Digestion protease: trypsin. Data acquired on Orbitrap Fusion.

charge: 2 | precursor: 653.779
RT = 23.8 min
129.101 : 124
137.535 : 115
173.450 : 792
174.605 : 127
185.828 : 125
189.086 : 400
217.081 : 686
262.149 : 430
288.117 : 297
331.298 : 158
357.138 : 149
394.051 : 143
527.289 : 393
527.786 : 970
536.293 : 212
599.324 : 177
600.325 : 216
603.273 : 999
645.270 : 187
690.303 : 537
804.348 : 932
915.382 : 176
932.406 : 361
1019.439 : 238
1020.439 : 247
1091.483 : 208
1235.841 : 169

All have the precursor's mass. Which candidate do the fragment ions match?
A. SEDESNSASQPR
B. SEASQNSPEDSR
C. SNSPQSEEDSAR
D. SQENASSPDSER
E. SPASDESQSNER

B

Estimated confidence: 0.99
Peak labels: y2 262.149, y5 603.273, y6 690.303, y7 804.348, y8 932.406, y9 1019.439, b2 217.081, b3 288.117, y8-17 915.382, b4-18 357.138, a2 189.086, p-17^2+ 645.270, y9 13C 1020.439